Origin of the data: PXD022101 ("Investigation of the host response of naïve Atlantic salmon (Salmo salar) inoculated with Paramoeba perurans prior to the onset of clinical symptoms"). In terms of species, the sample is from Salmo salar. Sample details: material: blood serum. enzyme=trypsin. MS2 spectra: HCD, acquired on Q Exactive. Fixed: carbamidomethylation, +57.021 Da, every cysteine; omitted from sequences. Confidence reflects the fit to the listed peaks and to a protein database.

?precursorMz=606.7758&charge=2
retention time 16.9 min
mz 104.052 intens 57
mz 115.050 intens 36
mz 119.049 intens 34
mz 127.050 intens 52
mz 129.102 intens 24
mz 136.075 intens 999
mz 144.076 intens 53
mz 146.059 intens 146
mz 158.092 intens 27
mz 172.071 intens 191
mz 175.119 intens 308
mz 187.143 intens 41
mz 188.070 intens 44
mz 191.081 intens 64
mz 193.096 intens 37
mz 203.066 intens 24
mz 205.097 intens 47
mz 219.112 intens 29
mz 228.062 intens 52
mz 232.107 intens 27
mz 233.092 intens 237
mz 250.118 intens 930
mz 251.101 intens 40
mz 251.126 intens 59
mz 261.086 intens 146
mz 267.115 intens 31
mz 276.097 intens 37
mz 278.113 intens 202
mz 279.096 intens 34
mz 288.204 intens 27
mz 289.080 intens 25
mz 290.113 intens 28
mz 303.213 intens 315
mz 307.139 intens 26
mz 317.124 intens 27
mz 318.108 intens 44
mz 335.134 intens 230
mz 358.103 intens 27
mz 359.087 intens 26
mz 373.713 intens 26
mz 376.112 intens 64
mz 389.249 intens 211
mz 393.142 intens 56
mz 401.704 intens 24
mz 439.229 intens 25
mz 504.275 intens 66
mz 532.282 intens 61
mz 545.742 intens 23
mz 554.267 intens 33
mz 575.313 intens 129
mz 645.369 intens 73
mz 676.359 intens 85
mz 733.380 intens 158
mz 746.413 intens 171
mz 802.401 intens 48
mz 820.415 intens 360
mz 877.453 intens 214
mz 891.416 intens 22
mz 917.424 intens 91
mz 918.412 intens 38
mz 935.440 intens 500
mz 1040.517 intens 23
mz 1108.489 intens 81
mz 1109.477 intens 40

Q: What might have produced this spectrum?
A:
#1 NYDSGTADTIR - high, 99%

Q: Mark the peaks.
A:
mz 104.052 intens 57 ?
mz 115.050 intens 36 ?
mz 119.049 intens 34 ?
mz 127.050 intens 52 ?
mz 129.102 intens 24 ?
mz 136.075 intens 999 Imm-Y
mz 144.076 intens 53 ?
mz 146.059 intens 146 ?
mz 158.092 intens 27 y1-17
mz 172.071 intens 191 ?
mz 175.119 intens 308 y1
mz 187.143 intens 41 ?
mz 188.070 intens 44 ?
mz 191.081 intens 64 ?
mz 193.096 intens 37 ?
mz 203.066 intens 24 internal DS
mz 205.097 intens 47 ?
mz 219.112 intens 29 ?
mz 228.062 intens 52 ?
mz 232.107 intens 27 ?
mz 233.092 intens 237 ?
mz 250.118 intens 930 a2
mz 251.101 intens 40 internal YD-28
mz 251.126 intens 59 ?
mz 261.086 intens 146 b2-17
mz 267.115 intens 31 ?
mz 276.097 intens 37 ?
mz 278.113 intens 202 b2
mz 279.096 intens 34 internal YD
mz 288.204 intens 27 y2
mz 289.080 intens 25 ?
mz 290.113 intens 28 ?
mz 303.213 intens 315 ?
mz 307.139 intens 26 ?
mz 317.124 intens 27 ?
mz 318.108 intens 44 ?
mz 335.134 intens 230 ?
mz 358.103 intens 27 ?
mz 359.087 intens 26 ?
mz 373.713 intens 26 ?
mz 376.112 intens 64 b3-17
mz 389.249 intens 211 y3
mz 393.142 intens 56 b3
mz 401.704 intens 24 y8-18^2
mz 439.229 intens 25 ?
mz 504.275 intens 66 y4
mz 532.282 intens 61 ?
mz 545.742 intens 23 ?
mz 554.267 intens 33 ?
mz 575.313 intens 129 y5
mz 645.369 intens 73 ?
mz 676.359 intens 85 y6
mz 733.380 intens 158 y7
mz 746.413 intens 171 ?
mz 802.401 intens 48 y8-18
mz 820.415 intens 360 y8
mz 877.453 intens 214 ?
mz 891.416 intens 22 ?
mz 917.424 intens 91 y9-18
mz 918.412 intens 38 y9-17
mz 935.440 intens 500 y9
mz 1040.517 intens 23 ?
mz 1108.489 intens 81 ?
mz 1109.477 intens 40 ?
Probable co-eluting peptide: NGYMTINDKR (2+), giving 172.071 [b2], 303.213 [y2], 335.134 [b3], 532.282 [y4], 645.369 [y5], 746.413 [y6], 877.453 [y7], 1040.517 [y8]